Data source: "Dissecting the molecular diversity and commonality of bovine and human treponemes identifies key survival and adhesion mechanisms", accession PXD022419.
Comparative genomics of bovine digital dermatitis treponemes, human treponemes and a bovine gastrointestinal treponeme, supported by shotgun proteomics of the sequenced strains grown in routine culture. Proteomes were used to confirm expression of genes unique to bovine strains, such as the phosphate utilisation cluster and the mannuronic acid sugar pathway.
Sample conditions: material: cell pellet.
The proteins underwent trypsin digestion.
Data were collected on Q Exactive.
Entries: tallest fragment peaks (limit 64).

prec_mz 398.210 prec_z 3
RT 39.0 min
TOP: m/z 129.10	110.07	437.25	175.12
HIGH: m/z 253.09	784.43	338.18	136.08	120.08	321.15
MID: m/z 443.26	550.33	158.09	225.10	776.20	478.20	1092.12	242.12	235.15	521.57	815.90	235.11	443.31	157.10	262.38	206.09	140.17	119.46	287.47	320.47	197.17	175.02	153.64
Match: GVDHSFIVYR [99%]
Formula: C55H81N15O15
Share of listed intensity explained: 80%
Bonds covered: 5 of 9
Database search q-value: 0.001
Precursor neutral mass: 1191.608 Da
Residues whose order the peaks leave open: G1-V2, D3-H4, S5-I7
Peaks accounted for: 129.10 a2, 110.07 immonium H, 437.25 y3, 175.12 y1, 253.09 int(DH), 784.43 y6, 338.18 y2, 136.08 immonium Y, 120.08 immonium F, 321.15 y2-NH3, 158.09 y1-NH3, 225.10 int(HS), 478.20 b5-H2O, 235.11 int(SF), 157.10 b2